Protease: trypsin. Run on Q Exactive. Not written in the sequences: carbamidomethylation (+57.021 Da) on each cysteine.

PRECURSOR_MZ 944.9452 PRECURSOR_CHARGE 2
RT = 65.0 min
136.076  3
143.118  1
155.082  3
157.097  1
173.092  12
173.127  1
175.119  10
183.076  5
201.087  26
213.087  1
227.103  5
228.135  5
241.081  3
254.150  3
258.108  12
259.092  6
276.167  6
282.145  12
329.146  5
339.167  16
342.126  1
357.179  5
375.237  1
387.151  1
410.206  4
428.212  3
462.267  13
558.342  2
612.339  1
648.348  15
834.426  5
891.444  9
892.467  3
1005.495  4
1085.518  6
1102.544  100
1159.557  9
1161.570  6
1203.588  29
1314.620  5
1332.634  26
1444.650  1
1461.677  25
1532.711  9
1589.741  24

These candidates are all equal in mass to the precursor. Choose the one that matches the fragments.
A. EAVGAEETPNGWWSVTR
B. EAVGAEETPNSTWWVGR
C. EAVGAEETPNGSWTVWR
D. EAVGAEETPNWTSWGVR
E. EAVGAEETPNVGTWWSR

A; EAVGAEETPNGWWSVTR. Matches (b and y ions) = 17 for A, 12 for B, 13 for C, 12 for D and 12 for E.

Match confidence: 99%
What each peak is: {"y9": 1102.544, "y10": 1203.588, "b2": 201.087, "y11": 1332.634, "y12": 1461.677, "y14": 1589.741, "b4-H2O": 339.167, "y5": 648.348, "y4": 462.267, "b3-H2O": 282.145, "a2": 173.092, "internal GAE": 258.108, "y1": 175.119, "y7": 891.444, "y13": 1532.711, "y2": 276.167, "internal EE": 259.092, "y9-NH3": 1085.518, "b4": 357.179, "internal AVG": 228.135, "b2-H2O": 183.076, "y11-H2O": 1314.620, "y6": 834.426, "y8": 1005.495, "b5-H2O": 410.206, "b5": 428.212, "internal EE-H2O": 241.081, "internal VG": 157.097, "y12-NH3": 1444.650, "y3": 375.237, "internal GAEE": 387.151}